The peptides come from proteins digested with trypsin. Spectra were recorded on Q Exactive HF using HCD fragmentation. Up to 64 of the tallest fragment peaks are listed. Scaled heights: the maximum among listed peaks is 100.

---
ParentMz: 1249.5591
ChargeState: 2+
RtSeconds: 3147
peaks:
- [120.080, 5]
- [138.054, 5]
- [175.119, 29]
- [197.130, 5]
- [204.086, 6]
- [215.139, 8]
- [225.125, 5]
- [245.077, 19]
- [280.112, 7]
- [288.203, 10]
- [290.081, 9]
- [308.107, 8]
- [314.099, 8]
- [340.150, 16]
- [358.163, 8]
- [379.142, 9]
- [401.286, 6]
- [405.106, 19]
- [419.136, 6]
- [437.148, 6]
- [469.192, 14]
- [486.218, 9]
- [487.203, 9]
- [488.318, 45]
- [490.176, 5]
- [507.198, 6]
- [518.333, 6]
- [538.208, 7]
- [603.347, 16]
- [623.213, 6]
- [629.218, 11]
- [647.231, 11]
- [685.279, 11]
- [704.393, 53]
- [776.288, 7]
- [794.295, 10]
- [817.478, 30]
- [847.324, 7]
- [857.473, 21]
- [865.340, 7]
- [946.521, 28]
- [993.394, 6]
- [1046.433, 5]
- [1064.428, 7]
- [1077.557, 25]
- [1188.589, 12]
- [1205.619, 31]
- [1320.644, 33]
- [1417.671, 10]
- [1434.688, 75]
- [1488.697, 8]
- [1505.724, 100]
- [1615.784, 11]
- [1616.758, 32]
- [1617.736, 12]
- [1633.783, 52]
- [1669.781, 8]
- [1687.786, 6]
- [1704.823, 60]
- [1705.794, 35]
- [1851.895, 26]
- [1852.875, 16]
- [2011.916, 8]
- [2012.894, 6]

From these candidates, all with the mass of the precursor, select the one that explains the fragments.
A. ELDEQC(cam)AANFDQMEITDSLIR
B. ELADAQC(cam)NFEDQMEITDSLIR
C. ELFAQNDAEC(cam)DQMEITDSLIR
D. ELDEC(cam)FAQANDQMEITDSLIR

D fits best. Per candidate, the matched b and y ions number 14 for A, 11 for B, 11 for C and 24 for D.

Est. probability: 0.99
Identified fragments: 1505.724 = y13, 1434.688 = y12, 1704.823 = y15, 704.393 = y6, 1633.783 = y14, 488.318 = y4, 1320.644 = y11, 1616.758 = y14-NH3, 1205.619 = y10, 817.478 = y7, 175.119 = y1, 946.521 = y8, 1851.895 = y16, 1077.557 = y9, 245.077 = internal-DE, 405.106 = internal-DEC(cam), 340.150 = b3-H2O, 603.347 = y5, 469.192 = b4-H2O, 1188.589 = y10-NH3, 647.231 = b5, 629.218 = b5-H2O, 1615.784 = y14-H2O, 288.203 = y2, 1417.671 = y12-NH3, 794.295 = b6, 379.142 = internal-C(cam)FA, 290.081 = internal-EC(cam), 487.203 = b4, 2011.916 = y17, 308.107 = internal-C(cam)F, 358.163 = b3, 215.139 = a2, 1488.697 = y13-NH3, 847.324 = b7-H2O, 280.112 = internal-C(cam)F-CO, 776.288 = b6-H2O, 1064.428 = b9, 865.340 = b7, 1687.786 = y15-NH3, 419.136 = internal-EC(cam)F-H2O, 401.286 = y3, 437.148 = internal-EC(cam)F, 993.394 = b8, 507.198 = internal-C(cam)FAQ, 225.125 = b2-H2O, 120.080 = Imm-F, 1046.433 = b9-H2O